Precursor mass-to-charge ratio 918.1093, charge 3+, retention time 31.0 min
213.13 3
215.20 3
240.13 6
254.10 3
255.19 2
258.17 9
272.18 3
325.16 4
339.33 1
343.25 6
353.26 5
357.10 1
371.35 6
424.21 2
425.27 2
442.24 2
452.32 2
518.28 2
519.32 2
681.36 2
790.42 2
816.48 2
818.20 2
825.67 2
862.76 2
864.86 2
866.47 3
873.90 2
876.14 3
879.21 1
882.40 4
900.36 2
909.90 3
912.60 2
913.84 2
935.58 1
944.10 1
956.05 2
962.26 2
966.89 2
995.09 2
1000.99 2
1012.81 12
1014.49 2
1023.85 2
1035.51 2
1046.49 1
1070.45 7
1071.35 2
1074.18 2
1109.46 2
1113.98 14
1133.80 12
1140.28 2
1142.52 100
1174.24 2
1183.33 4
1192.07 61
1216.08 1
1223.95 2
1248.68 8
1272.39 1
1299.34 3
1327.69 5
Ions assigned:
240.13  b3-H2O
254.10  y2-H2O
258.17  b3
272.18  y2
343.25  a4
452.32  b5-H2O
681.36  y5
866.47  y7
882.40  y14²⁺
1012.81  y16²⁺
1113.98  y18²⁺
1133.80  y19-NH3²⁺
Proposed peptides: {"VGTLVGSDNFGNRYYENNAYFVPR": "high"}
Modified residues: none
Formula: C124H178N34O38
Precursor error: +0.7 ppm
Intensity explained: 22%
Organism: Caenorhabditis elegans
Order not shown by the fragments: V1-T3, L4-G6, S7-D8, N9-F10, G11-N17, N18-A19, Y20-V22, P23-R24

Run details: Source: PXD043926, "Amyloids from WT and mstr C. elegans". Source species: Caenorhabditis elegans. Sample conditions: strain: N2; genotype: wild type; material: whole worms; time: young adult; extract: amyloid enrichment (water-recovered, NaCl-precipitated insoluble fraction). Digested with trypsin. Mass spectrometer Orbitrap Fusion Lumos, fragmentation HCD. Fragment masses are of low resolution, good to about 0.5 m/z.